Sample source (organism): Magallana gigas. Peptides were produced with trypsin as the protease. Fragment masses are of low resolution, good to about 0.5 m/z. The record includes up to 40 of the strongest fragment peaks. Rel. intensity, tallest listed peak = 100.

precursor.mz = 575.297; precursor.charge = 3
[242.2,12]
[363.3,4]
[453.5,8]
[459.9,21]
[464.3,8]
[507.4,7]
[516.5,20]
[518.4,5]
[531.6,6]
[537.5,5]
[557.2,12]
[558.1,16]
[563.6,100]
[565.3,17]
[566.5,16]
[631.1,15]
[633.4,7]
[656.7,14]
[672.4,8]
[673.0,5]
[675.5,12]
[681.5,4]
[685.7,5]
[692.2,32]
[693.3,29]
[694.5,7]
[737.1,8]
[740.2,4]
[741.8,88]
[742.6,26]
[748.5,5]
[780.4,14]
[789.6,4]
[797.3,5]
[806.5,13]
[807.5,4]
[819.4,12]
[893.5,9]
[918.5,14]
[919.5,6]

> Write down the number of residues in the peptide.
Residues: 15.

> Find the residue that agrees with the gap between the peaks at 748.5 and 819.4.
gap=70.9; residue=alanine (A); residue mass=71.0

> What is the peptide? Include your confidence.
QVEDYLAVLQTTESK [high]

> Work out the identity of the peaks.
363.3 (y3) | 453.5 (y8^2+) | 459.9 (b8^2+) | 464.3 (y4) | 507.4 (b9-18^2+) | 516.5 (b9^2+) | 565.3 (y5) | 631.1 (b11^2+) | 672.4 (b12-18^2+) | 675.5 (y12-18^2+ or y6-18) | 681.5 (b12^2+) | 737.1 (b13-18^2+) | 748.5 (b6) | 780.4 (b14-18^2+) | 806.5 (y7) | 807.5 (y7 iso1) | 819.4 (b7) | 918.5 (b8) | 919.5 (b8 iso1)